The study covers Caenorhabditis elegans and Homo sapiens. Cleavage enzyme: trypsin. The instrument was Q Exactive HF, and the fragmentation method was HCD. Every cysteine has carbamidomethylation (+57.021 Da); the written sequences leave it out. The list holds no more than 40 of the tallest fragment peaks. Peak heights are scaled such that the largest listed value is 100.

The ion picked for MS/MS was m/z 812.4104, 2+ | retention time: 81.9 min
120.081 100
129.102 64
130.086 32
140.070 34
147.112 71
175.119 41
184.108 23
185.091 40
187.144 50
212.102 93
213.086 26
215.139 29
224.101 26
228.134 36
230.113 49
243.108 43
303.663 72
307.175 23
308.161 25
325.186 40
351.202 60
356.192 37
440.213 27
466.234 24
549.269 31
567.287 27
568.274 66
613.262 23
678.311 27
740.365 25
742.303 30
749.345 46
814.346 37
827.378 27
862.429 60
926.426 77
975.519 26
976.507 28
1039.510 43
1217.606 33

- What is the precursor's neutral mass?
  Subtract 1.00728 from the m/z and multiply the result by 2: 1622.806 Da.

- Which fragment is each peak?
  imm F = 120.08, y1-H2O = 129.10, y1-NH3 = 130.09, y1 = 147.11, int(TI-CO) = 187.14, b2-H2O = 212.10, b2-NH3 = 213.09, int(TI) = 215.14, int(IN) = 228.13, b2 = 230.11, int(NQ) = 243.11, b3-H2O = 325.19, y3 = 351.20, int(INQ) = 356.19, b4-NH3 = 440.21, y5-CH4SO = 549.27, b5-H2O = 567.29, b5-NH3 = 568.27, y5 = 613.26, y6-CH4SO = 678.31, y6 = 742.30, y7-CH4SO = 749.35, y8-CH4SO = 862.43, y8 = 926.43, y9 = 1039.51, y11-CH4SO = 1217.61

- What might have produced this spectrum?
    QTINQLLAEM[+15.9949]DGFK [90%]

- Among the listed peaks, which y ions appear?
  y1, y3, y5, y6, y8 and y9.

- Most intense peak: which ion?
  m/z 120.081 is assigned as imm F, that is, the immonium ion of phenylalanine.

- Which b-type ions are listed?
  b2.